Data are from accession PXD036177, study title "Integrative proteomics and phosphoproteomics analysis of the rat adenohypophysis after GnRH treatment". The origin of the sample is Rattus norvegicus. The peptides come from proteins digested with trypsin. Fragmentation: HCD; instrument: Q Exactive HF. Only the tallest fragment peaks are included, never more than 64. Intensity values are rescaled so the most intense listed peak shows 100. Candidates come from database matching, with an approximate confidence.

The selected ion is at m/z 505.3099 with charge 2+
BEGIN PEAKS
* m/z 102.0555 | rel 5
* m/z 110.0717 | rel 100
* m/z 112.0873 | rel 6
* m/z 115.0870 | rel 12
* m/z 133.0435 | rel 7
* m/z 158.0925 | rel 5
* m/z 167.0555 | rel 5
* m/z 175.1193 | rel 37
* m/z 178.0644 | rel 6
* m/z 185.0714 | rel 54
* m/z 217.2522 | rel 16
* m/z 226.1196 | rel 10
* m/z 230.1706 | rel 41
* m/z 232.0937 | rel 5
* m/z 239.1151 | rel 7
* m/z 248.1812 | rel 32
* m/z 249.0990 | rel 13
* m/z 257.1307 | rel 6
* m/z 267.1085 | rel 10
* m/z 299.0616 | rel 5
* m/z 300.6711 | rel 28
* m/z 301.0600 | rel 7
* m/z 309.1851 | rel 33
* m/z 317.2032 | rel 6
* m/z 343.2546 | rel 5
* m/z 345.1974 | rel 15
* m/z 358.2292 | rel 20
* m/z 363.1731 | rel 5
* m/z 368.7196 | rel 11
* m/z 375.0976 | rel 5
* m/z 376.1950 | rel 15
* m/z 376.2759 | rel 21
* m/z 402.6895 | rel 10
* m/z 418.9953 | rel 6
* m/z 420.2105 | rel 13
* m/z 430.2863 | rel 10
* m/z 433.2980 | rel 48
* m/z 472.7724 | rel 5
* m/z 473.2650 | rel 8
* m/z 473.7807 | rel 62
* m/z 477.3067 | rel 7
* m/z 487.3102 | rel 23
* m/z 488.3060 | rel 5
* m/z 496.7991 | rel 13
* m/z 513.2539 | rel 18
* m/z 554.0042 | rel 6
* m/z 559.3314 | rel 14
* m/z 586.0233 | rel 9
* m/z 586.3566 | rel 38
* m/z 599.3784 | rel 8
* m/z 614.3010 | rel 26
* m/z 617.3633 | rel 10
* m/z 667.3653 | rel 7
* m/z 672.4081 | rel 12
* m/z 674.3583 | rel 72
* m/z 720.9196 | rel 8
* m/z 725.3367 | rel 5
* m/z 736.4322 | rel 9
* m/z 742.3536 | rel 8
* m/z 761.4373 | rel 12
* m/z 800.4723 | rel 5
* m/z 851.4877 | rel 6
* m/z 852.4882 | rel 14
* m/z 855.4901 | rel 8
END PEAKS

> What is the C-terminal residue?
R (arginine).

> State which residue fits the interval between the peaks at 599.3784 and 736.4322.
The difference is 137.0538, which corresponds to histidine (H), residue mass 137.0589.

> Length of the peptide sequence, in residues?
The peptide has 7 residues.

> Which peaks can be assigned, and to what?
y1 175.1193, y6 667.3653, b1 343.2546, b4 599.3784, b5 736.4322, b5(2+) 368.7196, y1-NH3 158.0925, p-NH3(2+) 496.7991, H immonium 110.0717, R-NH3 immonium 112.0873, whole tag 230.1706

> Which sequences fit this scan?
(tmt)-LQGAHVR
Reliability: 0.90

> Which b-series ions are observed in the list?
b1, b4 and b5.